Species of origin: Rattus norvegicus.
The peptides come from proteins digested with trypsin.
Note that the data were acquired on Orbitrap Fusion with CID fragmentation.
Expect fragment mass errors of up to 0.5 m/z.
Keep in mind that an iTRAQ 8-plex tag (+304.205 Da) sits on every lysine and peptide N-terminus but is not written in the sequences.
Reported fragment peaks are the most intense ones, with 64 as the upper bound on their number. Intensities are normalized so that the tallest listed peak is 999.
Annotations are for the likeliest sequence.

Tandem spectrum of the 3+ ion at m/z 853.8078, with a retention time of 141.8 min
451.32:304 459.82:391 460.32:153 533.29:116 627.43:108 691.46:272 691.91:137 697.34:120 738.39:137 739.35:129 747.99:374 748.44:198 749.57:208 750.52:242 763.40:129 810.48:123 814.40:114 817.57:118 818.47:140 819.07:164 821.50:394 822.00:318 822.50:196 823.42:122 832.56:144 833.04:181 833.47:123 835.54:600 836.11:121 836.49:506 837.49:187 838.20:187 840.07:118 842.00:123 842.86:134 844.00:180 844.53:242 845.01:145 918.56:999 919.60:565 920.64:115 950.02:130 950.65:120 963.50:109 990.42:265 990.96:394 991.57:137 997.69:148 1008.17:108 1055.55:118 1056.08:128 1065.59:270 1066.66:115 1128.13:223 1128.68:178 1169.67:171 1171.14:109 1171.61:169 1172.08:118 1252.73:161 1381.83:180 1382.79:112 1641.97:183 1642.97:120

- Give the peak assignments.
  {"y5": 918.56, "y4": 821.50, "b14^2+": 990.96, "y5^2+": 459.82, "b10^2+": 747.99, "y1": 451.32, "b9^2+": 691.46, "y6": 1065.59, "b11": 1641.97, "b9": 1381.83, "b8": 1252.73, "b11 isotope": 1642.97, "y6^2+": 533.29, "y6 isotope": 1066.66, "b9 isotope": 1382.79, "y13^2+": 963.50}

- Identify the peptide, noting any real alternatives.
  TIDWVSFVEIM[Oxidation]PQNQK
Posterior probability: 90%

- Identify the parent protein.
  ATP synthase peripheral stalk subunit d, mitochondrial (Atp5pd, P31399), residues 10 to 25 (not unique: other genes encoding it, 1).

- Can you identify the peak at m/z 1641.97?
  The signal at m/z 1641.97 is annotated b11: the first 11 residues (TIDWVSFVEIM), charge 1+.